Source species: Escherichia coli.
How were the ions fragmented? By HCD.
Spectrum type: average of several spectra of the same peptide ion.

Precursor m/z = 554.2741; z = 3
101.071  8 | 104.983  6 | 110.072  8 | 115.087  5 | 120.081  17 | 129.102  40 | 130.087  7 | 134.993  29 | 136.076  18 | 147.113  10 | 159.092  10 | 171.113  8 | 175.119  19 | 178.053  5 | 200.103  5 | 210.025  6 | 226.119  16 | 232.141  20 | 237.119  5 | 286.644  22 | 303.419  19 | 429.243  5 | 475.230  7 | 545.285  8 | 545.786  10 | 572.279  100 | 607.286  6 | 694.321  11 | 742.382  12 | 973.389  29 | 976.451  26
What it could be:
#1 KEYWSPQGIPQDGR 0.99
Modified residues: none
Theoretical neutral mass: 1659.8005 Da
Intensity explained: 57%
Stretches of unproven order: K1-W4, P6-Q7, Q11-D12
Peak annotations: {"101.071": "imm. Q", "136.076": "imm. Y", "159.092": "imm. W", "171.113": "GI internal", "175.119": "y_1", "226.119": "PQ internal", "232.141": "y_2", "286.644": "y_5++", "475.230": "y_4", "572.279": "y_5", "607.286": "b_4", "694.321": "b_5", "742.382": "y_7", "976.451": "b_8"}